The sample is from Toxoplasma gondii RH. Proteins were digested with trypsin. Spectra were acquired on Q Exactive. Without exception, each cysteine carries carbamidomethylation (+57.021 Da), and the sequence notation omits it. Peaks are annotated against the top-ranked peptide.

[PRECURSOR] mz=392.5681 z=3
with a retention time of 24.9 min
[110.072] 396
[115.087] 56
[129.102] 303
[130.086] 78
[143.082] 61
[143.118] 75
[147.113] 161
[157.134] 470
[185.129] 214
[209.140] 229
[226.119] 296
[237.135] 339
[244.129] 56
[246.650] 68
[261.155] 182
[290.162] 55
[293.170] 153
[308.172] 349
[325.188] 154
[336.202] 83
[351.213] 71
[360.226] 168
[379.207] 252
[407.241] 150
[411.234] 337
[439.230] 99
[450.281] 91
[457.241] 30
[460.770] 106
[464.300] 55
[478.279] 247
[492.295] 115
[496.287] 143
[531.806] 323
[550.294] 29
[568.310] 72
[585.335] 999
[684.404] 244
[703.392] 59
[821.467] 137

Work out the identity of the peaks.
147.113 y1 +K, 261.155 y2 +N, 360.226 y3 +V, 585.335 y5 +PQ, 293.170 y5^2, 684.404 y6 +V, 821.467 y7 +H, 411.234 y7^2, 460.770 y8^2 +V, 496.287 y9^2 +A, 531.806 y10^2 +A, 185.129 b2 +LA, 492.295 b5 +AVH, 246.650 b5^2, 129.102 y1-H2O, 130.086 y1-NH3, 244.129 y2-NH3, 568.310 y5-NH3, 157.134 a2, 464.300 a5, 115.087 AA-CO internal, 143.082 AA internal, 209.140 VH-CO internal, 226.119 PQ internal, 237.135 VH internal, 308.172 AVH internal, 325.188 VPQ internal, 336.202 VHV internal, 379.207 AAVH internal, 407.241 AVHV internal, 439.230 PQVN internal, 110.072 imm(H)

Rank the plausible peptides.
  LAAVHVPQVNK	high, 99%

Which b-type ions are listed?
b2 and b5.

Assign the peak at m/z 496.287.
That peak, m/z 496.287, is y9^2: the last 9 residues (AVHVPQVNK), charge 2+.